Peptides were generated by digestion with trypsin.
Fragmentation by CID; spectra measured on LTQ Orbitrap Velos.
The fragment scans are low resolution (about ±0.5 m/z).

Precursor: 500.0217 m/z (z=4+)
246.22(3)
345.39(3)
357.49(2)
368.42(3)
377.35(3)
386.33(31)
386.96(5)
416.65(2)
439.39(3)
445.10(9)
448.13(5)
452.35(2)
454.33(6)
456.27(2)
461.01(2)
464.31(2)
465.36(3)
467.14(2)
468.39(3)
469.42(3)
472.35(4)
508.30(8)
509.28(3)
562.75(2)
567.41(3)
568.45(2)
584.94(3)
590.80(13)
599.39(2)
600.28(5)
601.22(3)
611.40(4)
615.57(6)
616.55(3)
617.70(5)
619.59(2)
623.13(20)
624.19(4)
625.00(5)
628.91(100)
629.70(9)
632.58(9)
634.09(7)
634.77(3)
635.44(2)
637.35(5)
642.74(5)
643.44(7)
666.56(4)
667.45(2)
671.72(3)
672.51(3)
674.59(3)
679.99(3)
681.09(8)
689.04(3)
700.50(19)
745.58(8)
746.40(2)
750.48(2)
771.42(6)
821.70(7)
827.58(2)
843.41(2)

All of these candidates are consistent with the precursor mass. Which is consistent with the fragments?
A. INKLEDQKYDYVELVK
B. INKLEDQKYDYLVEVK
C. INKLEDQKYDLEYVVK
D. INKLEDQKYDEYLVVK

C, namely INKLEDQKYDLEYVVK.

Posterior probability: 99%
Interpreted peaks:
ion	m/z
y15(3+)	628.91
y9(3+)	386.33
y11(2+)	700.50
y14(3+)	590.80
y4	508.30
b12(2+)	745.58
b11(2+)	681.09
y5	637.35
y4 13C	509.28
b4	469.42
y2	246.22
y3	345.39
y6	750.48